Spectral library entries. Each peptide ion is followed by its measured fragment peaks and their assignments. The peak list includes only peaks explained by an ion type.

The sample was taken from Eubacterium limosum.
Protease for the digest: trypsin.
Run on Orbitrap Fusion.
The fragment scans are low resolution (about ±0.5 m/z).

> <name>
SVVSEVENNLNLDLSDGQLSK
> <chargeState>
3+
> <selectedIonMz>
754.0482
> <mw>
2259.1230
peak	mz	Abundance	Ion
1	484.3	21	b_5-H2O
2	502.4	19	b_5
3	532.3	25	y_5
4	583.2	21	b_6-H2O
5	601.4	32	b_6
6	647.4	45	y_6
7	648.5	25	y_6+i
8	650.0	51	b_12²⁺
9	707.2	31	b_13²⁺
10	730.3	22	b_7
11	734.3	100	y_7
12	735.4	35	y_7+i
13	807.6	32	b_15²⁺
14	830.5	66	y_15²⁺
15	847.5	39	y_8
16	958.4	28	b_9
17	959.5	21	b_9+i
18	988.4	44	y_18²⁺
19	1014.0	45	b_19²⁺
20	1037.8	31	y_19²⁺
21	1071.5	32	b_10
22	1185.7	20	b_11
Estimated confidence: 99%

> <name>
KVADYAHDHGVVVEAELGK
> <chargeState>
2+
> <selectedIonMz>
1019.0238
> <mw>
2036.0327
peak	mz	Abundance	Ion
1	517.5	16	y_5
2	745.4	15	y_7
3	844.6	20	y_8
4	861.3	32	b_16²⁺ or y_16-H2O²⁺
5	900.5	65	b_8
6	901.4	18	b_8+i
7	905.8	33	y_17²⁺
8	917.8	83	b_17²⁺
9	946.3	40	b_18²⁺ or y_18-H2O²⁺
10	955.2	33	y_18²⁺
11	1000.9	20	y_10
12	1010.3	100	prec-H2O²⁺
13	1076.5	16	b_10-H2O
14	1137.8	56	y_11
15	1138.7	18	y_11+i
16	1193.6	14	b_11
17	1252.9	20	y_12
18	1292.8	16	b_12
19	1389.8	14	y_13
20	1461.0	15	y_14
21	1520.9	17	b_14
22	1624.1	30	y_15
Estimated confidence: 99%

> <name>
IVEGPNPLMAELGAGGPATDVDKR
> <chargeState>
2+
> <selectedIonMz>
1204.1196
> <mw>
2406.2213
peak	mz	Abundance	Ion
1	517.4	12	y_4
2	733.5	6	y_6
3	899.7	14	y_18²⁺
4	901.6	16	y_8
5	958.7	16	y_9
6	1005.4	15	y_20²⁺ or b_10-NH3
7	1015.6	41	y_10
8	1016.6	15	y_10+i
9	1033.8	100	y_21²⁺
10	1086.6	19	y_11
11	1087.6	9	y_11+i
12	1098.4	46	y_22²⁺
13	1143.6	56	y_12
14	1144.7	26	y_12+i
15	1151.7	27	b_11
16	1256.8	32	y_13
17	1257.8	17	y_13+i
18	1264.8	14	b_12
19	1368.9	8	y_14-NH3
20	1385.7	24	y_14
21	1392.9	10	b_14
22	1456.8	39	y_15
23	1457.8	32	y_15+i
24	1587.8	16	y_16
25	1588.8	18	y_16+i
26	1701.0	6	y_17
27	1798.0	19	y_18
28	1891.0	11	b_20
Estimated confidence: 99%